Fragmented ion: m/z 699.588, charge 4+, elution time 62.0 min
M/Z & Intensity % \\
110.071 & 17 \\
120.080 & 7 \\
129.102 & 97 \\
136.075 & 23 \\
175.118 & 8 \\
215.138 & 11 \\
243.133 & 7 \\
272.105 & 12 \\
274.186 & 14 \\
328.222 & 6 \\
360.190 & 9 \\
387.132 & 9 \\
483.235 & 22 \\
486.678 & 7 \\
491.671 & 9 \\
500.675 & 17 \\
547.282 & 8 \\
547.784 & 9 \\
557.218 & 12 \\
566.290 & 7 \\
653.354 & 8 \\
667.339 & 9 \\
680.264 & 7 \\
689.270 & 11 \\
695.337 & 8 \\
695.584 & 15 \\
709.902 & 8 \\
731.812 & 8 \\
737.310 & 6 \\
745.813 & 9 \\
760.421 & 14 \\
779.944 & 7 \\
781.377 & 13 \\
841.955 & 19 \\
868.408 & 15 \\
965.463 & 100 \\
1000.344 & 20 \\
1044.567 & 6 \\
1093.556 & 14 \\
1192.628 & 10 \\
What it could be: {"C[+39.9949]KDDEMTHLYTLIVKPSNTYEVR": "75%", "something else": "25%"}
Fragment annotation: y1 = 175.12, y2 = 274.19, y4 = 566.29, y5 = 667.34, y6 = 781.38, y7 = 868.41, y8 = 965.46, y8(2+) = 483.24, y9 = 1093.56, y9(2+) = 547.28, y10 = 1192.63, y11(2+) = 653.35, y12(2+) = 709.90, y13(2+) = 760.42, y14(2+) = 841.96, b2 = 272.11, b3 = 387.13, b8 = 1000.34, b8(2+) = 500.68, b9(2+) = 557.22, b11(2+) = 689.27, b12(2+) = 745.81, b8-18(2+) = 491.67, b11-18(2+) = 680.26, precursor-17(4+) = 695.34, internal-TL = 215.14, internal-TLI = 328.22, Imm-H = 110.07, Imm-Y = 136.08, y9(2+)+i = 547.78, precursor-17(4+)+i = 695.58

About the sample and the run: Biological source: Actinia fragacea. The sample: extract: SDT buffer protein extract, trypsin digest. The proteins underwent trypsin digestion. The measurements used Q Exactive HF as the mass spectrometer and HCD for fragmentation.